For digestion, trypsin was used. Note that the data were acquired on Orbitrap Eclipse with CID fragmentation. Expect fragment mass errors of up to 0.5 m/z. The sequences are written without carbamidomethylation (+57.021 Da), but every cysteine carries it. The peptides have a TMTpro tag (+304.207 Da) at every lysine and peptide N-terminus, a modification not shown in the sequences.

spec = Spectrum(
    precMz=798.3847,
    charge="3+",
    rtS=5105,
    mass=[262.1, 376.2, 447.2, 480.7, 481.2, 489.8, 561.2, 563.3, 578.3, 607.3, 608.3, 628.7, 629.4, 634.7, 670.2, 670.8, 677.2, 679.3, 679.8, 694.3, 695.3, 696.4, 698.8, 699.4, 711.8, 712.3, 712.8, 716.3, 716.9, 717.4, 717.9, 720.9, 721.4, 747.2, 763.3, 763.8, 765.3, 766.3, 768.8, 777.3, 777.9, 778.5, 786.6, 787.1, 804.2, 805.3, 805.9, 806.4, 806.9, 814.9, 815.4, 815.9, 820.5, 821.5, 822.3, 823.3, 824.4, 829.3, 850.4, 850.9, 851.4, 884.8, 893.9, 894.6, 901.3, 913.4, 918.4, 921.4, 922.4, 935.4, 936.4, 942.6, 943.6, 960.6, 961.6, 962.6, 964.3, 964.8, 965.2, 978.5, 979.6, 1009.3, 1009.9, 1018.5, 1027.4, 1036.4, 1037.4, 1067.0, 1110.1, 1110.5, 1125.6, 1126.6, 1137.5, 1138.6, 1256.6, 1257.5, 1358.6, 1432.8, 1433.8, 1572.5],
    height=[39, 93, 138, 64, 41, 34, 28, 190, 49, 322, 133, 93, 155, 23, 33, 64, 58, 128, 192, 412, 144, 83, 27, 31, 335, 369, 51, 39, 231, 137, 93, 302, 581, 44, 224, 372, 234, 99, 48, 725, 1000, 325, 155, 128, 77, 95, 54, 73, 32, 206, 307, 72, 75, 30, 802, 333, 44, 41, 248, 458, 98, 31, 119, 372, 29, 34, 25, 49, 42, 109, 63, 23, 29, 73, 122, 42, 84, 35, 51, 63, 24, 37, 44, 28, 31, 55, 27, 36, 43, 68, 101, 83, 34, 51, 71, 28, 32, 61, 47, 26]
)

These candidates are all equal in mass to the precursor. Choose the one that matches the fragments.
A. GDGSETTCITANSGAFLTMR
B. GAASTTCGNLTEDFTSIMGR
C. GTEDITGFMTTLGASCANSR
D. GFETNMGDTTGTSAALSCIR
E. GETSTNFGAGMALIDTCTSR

Option: C; peptide: GTEDITGFMTTLGASCANSR.

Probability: 0.99
Peak labels:
262.1	y2
376.2	y3
447.2	y4
607.3	y5
694.3	y6
765.3	y7
822.3	y8
935.4	y9
1036.4	y10
1137.5	y11
634.7	y12^2
901.3	y17^2
820.5	b5
921.4	b6
978.5	b7
1125.6	b8
563.3	b8^2
1256.6	b9
786.6	b12^2
814.9	b13^2
850.9	b14^2
893.9	b15^2
1110.1	b19^2
747.2	y7-H2O
804.2	y8-H2O
805.3	y8-NH3
918.4	y9-NH3
720.9	b11-H2O^2
777.3	b12-H2O^2
679.3	b10^2 or a4
608.3	y5 isotope
695.3	y6 isotope
766.3	y7 isotope
821.5	b5 isotope
823.3	y8 isotope
936.4	y9 isotope
979.6	b7 isotope
1037.4	y10 isotope
1126.6	b8 isotope
1257.5	b9 isotope